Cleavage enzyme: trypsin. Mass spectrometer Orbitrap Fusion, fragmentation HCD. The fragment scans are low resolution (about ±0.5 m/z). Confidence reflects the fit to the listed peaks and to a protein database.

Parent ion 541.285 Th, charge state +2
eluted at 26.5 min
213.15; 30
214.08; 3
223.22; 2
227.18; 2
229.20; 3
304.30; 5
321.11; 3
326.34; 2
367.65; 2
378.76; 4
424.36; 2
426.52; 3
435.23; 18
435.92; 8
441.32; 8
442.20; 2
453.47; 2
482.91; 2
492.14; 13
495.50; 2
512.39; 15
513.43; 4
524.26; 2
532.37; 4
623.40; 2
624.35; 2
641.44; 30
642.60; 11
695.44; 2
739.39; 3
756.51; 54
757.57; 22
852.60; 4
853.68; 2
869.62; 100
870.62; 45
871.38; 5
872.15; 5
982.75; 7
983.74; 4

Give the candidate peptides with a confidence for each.
1. VIIDEAHER, probability 99%

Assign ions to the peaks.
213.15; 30 [b2]
214.08; 3 [unassigned]
223.22; 2 [unassigned]
227.18; 2 [unassigned]
229.20; 3 [unassigned]
304.30; 5 [y2]
321.11; 3 [unassigned]
326.34; 2 [b3]
367.65; 2 [unassigned]
378.76; 4 [y6^2+]
424.36; 2 [unassigned]
426.52; 3 [unassigned]
435.23; 18 [y7^2+]
435.92; 8 [unassigned]
441.32; 8 [unassigned]
442.20; 2 [unassigned]
453.47; 2 [unassigned]
482.91; 2 [unassigned]
492.14; 13 [y8^2+]
495.50; 2 [unassigned]
512.39; 15 [y4]
513.43; 4 [y4 iso1]
524.26; 2 [unassigned]
532.37; 4 [prec-H2O^2+]
623.40; 2 [unassigned]
624.35; 2 [unassigned]
641.44; 30 [y5 or b6]
642.60; 11 [unassigned]
695.44; 2 [unassigned]
739.39; 3 [y6-NH3]
756.51; 54 [y6]
757.57; 22 [y6 iso1]
852.60; 4 [y7-NH3]
853.68; 2 [y7-NH3 iso1]
869.62; 100 [y7]
870.62; 45 [y7 iso1]
871.38; 5 [unassigned]
872.15; 5 [unassigned]
982.75; 7 [y8]
983.74; 4 [y8 iso1]

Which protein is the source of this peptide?
ATP-dependent RNA helicase DEAH11, chloroplastic (At4g01020, P0CE10), residues 421 to 429 (other genes whose proteins hold it: 7).

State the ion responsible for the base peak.
The peak at m/z 869.62 belongs to y7, i.e. the last 7 residues (IDEAHER), charge 1+.

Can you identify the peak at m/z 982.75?
Peak at m/z 982.75, assigned y8: the last 8 residues (IIDEAHER), charge 1+.